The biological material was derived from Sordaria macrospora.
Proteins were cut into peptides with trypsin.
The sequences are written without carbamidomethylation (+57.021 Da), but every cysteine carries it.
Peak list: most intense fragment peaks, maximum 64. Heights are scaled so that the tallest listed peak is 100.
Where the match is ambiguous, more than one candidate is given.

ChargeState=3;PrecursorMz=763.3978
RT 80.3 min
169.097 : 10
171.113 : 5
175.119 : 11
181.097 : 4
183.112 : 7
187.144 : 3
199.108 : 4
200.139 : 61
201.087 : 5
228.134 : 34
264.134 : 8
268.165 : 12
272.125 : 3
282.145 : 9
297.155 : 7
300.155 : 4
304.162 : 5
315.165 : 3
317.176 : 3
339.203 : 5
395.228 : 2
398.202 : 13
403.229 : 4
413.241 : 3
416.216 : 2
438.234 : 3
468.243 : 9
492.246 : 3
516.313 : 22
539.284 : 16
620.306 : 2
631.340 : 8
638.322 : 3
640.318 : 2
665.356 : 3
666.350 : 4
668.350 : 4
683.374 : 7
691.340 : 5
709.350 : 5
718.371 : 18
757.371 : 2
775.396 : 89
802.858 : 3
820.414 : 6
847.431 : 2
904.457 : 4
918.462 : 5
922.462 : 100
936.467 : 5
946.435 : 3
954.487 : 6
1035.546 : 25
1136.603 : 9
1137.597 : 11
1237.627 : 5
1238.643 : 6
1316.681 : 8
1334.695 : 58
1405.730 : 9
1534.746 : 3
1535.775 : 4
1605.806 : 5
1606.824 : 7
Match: NISTPAVAEAPTTLFGSDLVER
Probability correct: 99%
Formula: C100H162N26O35
Calculated monoisotopic mass: 2287.1696 Da
Precursor mass error: +0.9 ppm
Backbone bonds with an ion: 16 of 21
Protein match: RhoGAP group protein (SMACR_00863, A0A8S9A0X1)
Precursor neutral mass: 2287.172 Da
Cleavage: one end was not made by the enzyme
Interpreted peaks:
* 922.462 = y8
* 775.396 = y7
* 200.139 = a2
* 1334.695 = y12
* 228.134 = b2
* 1035.546 = y9
* 516.313 = y4
* 718.371 = y6
* 539.284 = internal PAVAEA
* 398.202 = b4-18
* 268.165 = internal PAV
* 175.119 = y1
* 1137.597 = y10 iso1
* 169.097 = internal PA
* 1405.730 = y13
* 282.145 = internal VAE-18
* 468.243 = internal PAVAE
* 1136.603 = y10
* 631.340 = y5
* 1316.681 = y12-18
* 683.374 = b7
* 297.155 = b3-18
* 954.487 = b10
* 339.203 = internal PAVA
* 304.162 = y2
* 201.087 = internal AE
* 171.113 = internal AV
* 1605.806 = y15
* 666.350 = b7-17
* 300.155 = internal VAE
* 403.229 = y3
* 181.097 = internal TP-18
* 199.108 = internal TP
* 904.457 = y8-18
* 665.356 = b7-18
* 413.241 = internal PTTL
* 315.165 = b3
* 272.125 = internal AEA
* 416.216 = b4